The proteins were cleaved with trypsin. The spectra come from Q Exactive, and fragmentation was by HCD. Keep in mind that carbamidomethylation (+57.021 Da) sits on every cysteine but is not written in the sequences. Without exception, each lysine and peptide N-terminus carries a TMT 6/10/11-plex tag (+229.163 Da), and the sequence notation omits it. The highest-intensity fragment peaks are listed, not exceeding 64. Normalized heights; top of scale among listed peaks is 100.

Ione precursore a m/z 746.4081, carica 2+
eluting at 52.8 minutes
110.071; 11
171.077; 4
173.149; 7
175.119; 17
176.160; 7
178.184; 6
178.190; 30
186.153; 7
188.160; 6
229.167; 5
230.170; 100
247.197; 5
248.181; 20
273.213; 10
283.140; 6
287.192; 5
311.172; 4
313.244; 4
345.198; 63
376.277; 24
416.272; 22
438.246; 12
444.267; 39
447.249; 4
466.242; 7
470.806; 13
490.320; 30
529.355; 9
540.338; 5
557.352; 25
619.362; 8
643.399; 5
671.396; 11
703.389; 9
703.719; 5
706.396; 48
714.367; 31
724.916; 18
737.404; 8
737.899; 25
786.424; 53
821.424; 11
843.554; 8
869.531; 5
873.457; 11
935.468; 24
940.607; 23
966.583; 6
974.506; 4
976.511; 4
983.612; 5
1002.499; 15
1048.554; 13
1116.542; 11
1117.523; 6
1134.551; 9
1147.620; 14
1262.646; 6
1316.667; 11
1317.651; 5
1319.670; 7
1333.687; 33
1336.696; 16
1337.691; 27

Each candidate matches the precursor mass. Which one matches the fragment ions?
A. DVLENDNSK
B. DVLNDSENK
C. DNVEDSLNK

Chosen: B (DVLNDSENK). Count of matched b and y ions: 8 for A, 16 for B and 6 for C.

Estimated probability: 99%
Ions assigned: 376.28 = y(1), 490.32 = y(2), 619.36 = y(3), 706.40 = y(4), 821.42 = y(5), 935.47 = y(6), 1048.55 = y(7), 1147.62 = y(8), 345.20 = b(1), 444.27 = b(2), 557.35 = b(3), 671.40 = b(4), 786.42 = b(5), 873.46 = b(6), 1002.50 = b(7), 1116.54 = b(8), 416.27 = a(2), 529.36 = a(3), 643.40 = a(4), 974.51 = a(7), 737.40 = precursor-H2O^2, 737.90 = precursor-NH3^2, 230.17 = intact tag